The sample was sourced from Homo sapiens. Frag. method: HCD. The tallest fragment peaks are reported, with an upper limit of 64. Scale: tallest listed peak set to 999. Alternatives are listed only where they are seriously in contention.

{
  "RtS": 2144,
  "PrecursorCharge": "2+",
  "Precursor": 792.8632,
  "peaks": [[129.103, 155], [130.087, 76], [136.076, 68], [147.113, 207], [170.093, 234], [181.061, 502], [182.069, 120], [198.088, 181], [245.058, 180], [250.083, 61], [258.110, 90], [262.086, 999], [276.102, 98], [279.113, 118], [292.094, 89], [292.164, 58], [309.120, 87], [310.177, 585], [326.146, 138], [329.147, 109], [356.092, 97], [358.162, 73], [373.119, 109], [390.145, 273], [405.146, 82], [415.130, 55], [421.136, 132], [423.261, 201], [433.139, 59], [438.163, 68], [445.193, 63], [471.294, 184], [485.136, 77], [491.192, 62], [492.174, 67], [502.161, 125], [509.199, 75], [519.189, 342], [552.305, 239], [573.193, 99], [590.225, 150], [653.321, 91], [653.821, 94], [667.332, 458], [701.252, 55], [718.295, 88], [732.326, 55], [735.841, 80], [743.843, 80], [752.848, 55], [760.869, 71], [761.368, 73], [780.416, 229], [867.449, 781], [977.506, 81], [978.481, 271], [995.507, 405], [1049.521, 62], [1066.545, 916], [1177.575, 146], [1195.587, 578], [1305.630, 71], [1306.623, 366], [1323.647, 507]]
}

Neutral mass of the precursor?
Neutral mass = 2 × (m/z − 1.00728) = 1583.712 Da.

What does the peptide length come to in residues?
13 amino acid residues.

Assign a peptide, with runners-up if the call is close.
{"NM(ox)QEAQSIDEIYK": "very high"}

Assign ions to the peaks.
147.113 -> y1 +K; 310.177 -> y2 +Y; 423.261 -> y3 +I; 552.305 -> y4 +E; 667.332 -> y5 +D; 780.416 -> y6 +I; 867.449 -> y7 +S; 995.507 -> y8 +Q; 1066.545 -> y9 +A; 1195.587 -> y10 +E; 1323.647 -> y11 +Q; 735.841 -> y12(2+) +M(ox); 262.086 -> b2 +NM(ox); 390.145 -> b3 +Q; 519.189 -> b4 +E; 590.225 -> b5 +A; 129.103 -> y1-18; 130.087 -> y1-17; 292.164 -> y2-18; 978.481 -> y8-17; 1049.521 -> y9-17; 1177.575 -> y10-18; 1305.630 -> y11-18; 1306.623 -> y11-17; 653.321 -> y11-18(2+); 198.088 -> b2-64; 245.058 -> b2-17; 326.146 -> b3-64; 373.119 -> b3-17; 502.161 -> b4-17; 573.193 -> b5-17; 701.252 -> b6-17; 491.192 -> a4; 760.869 -> parent-64(2+); 258.110 -> int(QE); 276.102 -> int(M(ox)Q); 329.147 -> int(QEA); 358.162 -> int(IDE); 405.146 -> int(M(ox)QE); 445.193 -> int(SIDE); 136.076 -> Y immonium; 653.821 -> y11-18(2+) 13C; 761.368 -> parent-64(2+) 13C

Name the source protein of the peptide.
COP9 signalosome complex subunit 5 (COPS5, Q92905), residues 18 to 30.

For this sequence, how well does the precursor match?
theoretical_mz=792.8641; error=-1.2 ppm.